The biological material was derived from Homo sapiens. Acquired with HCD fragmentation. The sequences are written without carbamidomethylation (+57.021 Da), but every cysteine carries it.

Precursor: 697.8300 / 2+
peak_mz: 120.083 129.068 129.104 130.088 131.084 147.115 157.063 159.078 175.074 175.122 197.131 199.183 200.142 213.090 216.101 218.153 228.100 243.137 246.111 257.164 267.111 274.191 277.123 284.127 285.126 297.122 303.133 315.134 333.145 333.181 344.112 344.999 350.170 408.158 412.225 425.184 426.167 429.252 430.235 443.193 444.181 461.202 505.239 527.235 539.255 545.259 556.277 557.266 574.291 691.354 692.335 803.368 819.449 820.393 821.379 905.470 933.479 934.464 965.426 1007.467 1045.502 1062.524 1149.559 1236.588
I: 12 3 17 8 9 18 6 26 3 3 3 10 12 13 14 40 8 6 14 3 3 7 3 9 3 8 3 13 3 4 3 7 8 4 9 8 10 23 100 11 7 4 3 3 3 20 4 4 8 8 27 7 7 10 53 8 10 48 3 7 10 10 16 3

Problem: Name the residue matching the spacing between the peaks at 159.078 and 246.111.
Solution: The separation is 87.033, consistent with serine (S) at residue mass 87.032.

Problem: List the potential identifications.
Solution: TGSSQLEFDPN[Deamidated]AK, probability 0.99

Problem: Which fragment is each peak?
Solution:
mz,ion
120.083,imm(F)
129.104,y1-H2O
130.088,y1-NH3
131.084,a2
147.115,y1
157.063,internal SS-H2O
159.078,b2
175.074,internal SS
200.142,y2-H2O
213.090,internal DP
216.101,internal SQ
218.153,y2
228.100,b3-H2O
243.137,internal LE
246.111,b3
277.123,internal EF
284.127,internal PN[Deamidated]A
303.133,internal SSQ
315.134,b4-H2O
333.145,b4
333.181,y3
412.225,y4-H2O
430.235,y4
443.193,b5-H2O
444.181,b5-NH3
461.202,b5
505.239,internal LEFD
545.259,y5
556.277,b6-H2O
557.266,b6-NH3
574.291,b6
692.335,y6
803.368,y7-H2O
821.379,y7
934.464,y8
965.426,b9
1045.502,y9-NH3
1062.524,y9
1149.559,y10
1236.588,y11

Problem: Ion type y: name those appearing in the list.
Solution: y1, y2, y3, y4, y5, y6, y7, y8, y9, y10 and y11.